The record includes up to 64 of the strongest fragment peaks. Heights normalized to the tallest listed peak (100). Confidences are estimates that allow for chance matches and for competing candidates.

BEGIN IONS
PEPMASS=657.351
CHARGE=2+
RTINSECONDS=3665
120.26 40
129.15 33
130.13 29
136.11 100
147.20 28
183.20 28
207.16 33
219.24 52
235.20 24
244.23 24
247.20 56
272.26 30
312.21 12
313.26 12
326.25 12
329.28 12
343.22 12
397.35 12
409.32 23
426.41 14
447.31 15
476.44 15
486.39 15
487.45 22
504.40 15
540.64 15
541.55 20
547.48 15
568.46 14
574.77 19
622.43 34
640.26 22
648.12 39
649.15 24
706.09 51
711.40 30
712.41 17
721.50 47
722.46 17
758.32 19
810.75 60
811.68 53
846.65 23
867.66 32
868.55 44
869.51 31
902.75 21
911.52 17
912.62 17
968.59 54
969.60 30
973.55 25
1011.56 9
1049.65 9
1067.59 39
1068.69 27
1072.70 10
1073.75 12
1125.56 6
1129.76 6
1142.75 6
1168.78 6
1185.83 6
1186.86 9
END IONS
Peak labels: {"y1": 147.20, "y6": 711.40, "y8": 911.52, "y9": 968.59, "y10": 1067.59, "b2": 247.20, "b5": 504.40, "y1-H2O": 129.15, "y10-H2O": 1049.65, "b3-NH3": 329.28, "b5-H2O": 486.39, "a2": 219.24, "parent-H2O²⁺": 648.12, "Imm-F": 120.26, "y6 M+1": 712.41, "y9 M+1": 969.60}
Sequence: VFVGTVSAFC(+57.02)VK - near certain, 98%
PTMs: carbamidomethylation on C10 | Formula: C61H96N14O16S | Intensity explained: 30% | Cleavages seen: 6 of 11 | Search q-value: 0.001

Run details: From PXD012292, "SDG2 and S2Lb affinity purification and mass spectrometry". The sample is from Arabidopsis thaliana. Sample details: material: seedlings; time: 10 days old. The digest was prepared with trypsin. MS used: Orbitrap Fusion. Fragment masses are of low resolution, good to about 0.5 m/z.